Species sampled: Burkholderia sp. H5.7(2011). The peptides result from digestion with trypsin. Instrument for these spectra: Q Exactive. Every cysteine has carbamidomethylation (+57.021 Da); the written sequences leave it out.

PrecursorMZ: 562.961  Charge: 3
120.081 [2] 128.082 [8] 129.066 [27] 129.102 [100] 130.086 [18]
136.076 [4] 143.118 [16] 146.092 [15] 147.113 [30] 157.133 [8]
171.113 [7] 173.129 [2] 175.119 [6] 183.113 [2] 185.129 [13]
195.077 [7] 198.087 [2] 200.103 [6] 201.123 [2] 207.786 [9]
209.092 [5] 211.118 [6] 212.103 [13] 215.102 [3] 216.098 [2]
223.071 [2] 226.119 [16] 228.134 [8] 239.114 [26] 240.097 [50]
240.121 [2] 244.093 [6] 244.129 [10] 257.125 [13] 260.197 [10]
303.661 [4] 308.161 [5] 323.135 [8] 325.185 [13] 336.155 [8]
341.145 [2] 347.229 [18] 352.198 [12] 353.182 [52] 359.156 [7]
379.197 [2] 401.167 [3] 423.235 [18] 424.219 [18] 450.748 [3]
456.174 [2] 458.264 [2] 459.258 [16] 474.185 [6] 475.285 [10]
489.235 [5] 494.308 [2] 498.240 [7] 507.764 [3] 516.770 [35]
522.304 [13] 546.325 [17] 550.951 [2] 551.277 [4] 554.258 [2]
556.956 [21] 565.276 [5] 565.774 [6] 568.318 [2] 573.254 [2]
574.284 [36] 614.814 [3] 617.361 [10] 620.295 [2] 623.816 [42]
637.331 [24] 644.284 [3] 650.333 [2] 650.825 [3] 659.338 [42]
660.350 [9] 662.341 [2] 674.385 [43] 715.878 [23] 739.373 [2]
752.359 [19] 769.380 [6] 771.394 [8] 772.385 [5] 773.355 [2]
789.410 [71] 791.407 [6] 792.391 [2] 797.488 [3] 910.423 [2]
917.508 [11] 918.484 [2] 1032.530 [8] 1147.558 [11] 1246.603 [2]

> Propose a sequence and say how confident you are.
{"QQLAVDDKDGAAQSLK": 0.99}

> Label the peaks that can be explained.
129.066 internal-GA, 129.102 y1-H2O, 130.086 y1-NH3, 143.118 internal-AV-CO, 147.113 y1, 157.133 internal-LA-CO, 171.113 internal-AV, 173.129 internal-SL-CO, 183.113 internal-SL-H2O, 185.129 internal-LA, 198.087 internal-QS-H2O, 200.103 internal-AQ, 201.123 internal-SL, 215.102 internal-VD, 216.098 internal-QS, 239.114 b2-H2O, 240.097 b2-NH3, 244.093 internal-DGA, 244.129 internal-DK, 257.125 b2, 260.197 y2, 347.229 y3, 352.198 b3-H2O, 353.182 b3-NH3, 359.156 internal-DDK, 401.167 internal-AVDD, 423.235 b4-H2O, 424.219 b4-NH3, 450.748 y9-NH3++, 458.264 y4-NH3, 459.258 y9++, 474.185 internal-DDKD, 475.285 y4, 498.240 b9-H2O++, 507.764 y10-H2O++, 516.770 y10++, 522.304 b5-H2O, 546.325 y5, 556.956 precursor-H2O+++, 565.276 y11-H2O++, 565.774 y11-NH3++, 574.284 y11++, 614.814 y12-H2O++, 617.361 y6, 623.816 y12++, 637.331 b6-H2O, 650.333 y13-H2O++, 650.825 y13-NH3++, 659.338 y13++, 674.385 y7, 715.878 y14++, 752.359 b7-H2O, 771.394 y8-H2O, 772.385 y8-NH3, 789.410 y8, 917.508 y9, 1032.530 y10, 1147.558 y11

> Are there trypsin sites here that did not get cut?
Cleavage did not occur after K8; the total is 1.

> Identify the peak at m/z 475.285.
The peak at m/z 475.285 is the ion y4, which here means the last 4 residues (QSLK), charge 1+.

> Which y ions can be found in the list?
y1, y2, y3, y4, y5, y6, y7, y8, y9, y10, y11, y12, y13 and y14.